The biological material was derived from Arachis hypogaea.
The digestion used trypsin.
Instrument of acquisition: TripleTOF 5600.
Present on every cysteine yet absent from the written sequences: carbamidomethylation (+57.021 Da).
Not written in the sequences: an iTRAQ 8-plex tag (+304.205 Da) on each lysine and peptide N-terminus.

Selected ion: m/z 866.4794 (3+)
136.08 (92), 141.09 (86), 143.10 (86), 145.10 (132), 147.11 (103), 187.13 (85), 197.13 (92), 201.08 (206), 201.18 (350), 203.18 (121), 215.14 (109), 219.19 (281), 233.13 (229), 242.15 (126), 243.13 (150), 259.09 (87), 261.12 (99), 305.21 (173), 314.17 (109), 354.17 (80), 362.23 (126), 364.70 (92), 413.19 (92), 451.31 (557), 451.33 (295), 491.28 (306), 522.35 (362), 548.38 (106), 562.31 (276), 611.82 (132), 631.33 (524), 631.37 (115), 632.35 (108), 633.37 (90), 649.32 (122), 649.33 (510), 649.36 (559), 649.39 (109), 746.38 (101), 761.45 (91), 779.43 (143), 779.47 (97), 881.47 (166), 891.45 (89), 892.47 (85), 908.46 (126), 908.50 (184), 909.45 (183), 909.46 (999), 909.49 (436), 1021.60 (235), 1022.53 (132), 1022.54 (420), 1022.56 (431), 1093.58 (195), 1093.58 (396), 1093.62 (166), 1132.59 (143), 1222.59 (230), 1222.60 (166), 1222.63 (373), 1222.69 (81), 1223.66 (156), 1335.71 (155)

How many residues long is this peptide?
Number of residues: 18.

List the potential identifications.
GEASPYLAELLQLEEQAK [high]

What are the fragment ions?
136.08,immonium Y
201.08,int. EA
215.14,int. EL-CO
242.15,int. LQ
243.13,int. EL
305.21,whole tag
362.23,b_1
491.28,b_2
522.35,y_2
562.31,b_3
631.33,b_4-H2O
649.36,b_4
761.45,y_4-H2O
779.43,y_11-H2O^2
881.47,a_6
891.45,b_6-H2O
908.50,y_5
909.46,b_6
1021.60,y_6
1022.54,b_7
1093.58,b_8
1222.63,b_9
1335.71,b_10

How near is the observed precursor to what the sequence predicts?
Error -1.8 ppm vs. calculated m/z 866.4809.